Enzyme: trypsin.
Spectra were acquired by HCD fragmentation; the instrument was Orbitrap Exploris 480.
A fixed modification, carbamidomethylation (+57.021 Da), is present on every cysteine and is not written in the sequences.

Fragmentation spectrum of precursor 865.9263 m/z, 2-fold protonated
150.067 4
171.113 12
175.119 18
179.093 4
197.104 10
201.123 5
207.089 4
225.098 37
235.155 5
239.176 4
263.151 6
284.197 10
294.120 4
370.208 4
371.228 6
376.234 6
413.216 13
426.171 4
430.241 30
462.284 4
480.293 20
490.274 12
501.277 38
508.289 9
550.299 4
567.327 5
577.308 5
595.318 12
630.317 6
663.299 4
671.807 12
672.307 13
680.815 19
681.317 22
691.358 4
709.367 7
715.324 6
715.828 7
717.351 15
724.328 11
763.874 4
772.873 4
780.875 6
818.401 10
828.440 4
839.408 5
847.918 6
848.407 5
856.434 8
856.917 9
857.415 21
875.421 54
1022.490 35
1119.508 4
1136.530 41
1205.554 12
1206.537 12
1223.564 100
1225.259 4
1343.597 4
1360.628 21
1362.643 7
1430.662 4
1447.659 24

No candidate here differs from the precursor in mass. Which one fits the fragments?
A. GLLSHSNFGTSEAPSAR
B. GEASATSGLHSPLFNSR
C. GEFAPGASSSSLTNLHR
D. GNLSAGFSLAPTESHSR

It is A, GLLSHSNFGTSEAPSAR. The counts of b and y ions that match are 22 for A, 1 for B, 1 for C and 1 for D.

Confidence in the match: 99%
Fragment ions:
b2 171.113
y1 175.119
int SH-CO 197.104
int LS 201.123
int SH-H2O 207.089
int SH 225.098
b3 284.197
b4 371.228
y4-NH3 413.216
int SHSN 426.171
y4 430.241
a5 480.293
b5-H2O 490.274
y5 501.277
b5 508.289
a6 567.327
b6-H2O 577.308
b6 595.318
y6 630.317
y13-H2O(2+) 671.807
y13-NH3(2+) 672.307
y13(2+) 680.815
y13(2+) 13C 681.317
b7-H2O 691.358
b7 709.367
y14-H2O(2+) 715.324
y14-H2O(2+) 13C 715.828
y7 717.351
y14(2+) 724.328
y15(2+) 780.875
y8 818.401
a8 828.440
b8-NH3 839.408
b8 856.434
precursor-H2O(2+) 856.917
precursor-NH3(2+) 857.415
y9 875.421
y10 1022.490
y11-NH3 1119.508
y11 1136.530
y12-H2O 1205.554
y12-NH3 1206.537
y12 1223.564
y13-NH3 1343.597
y13 1360.628
y14 1447.659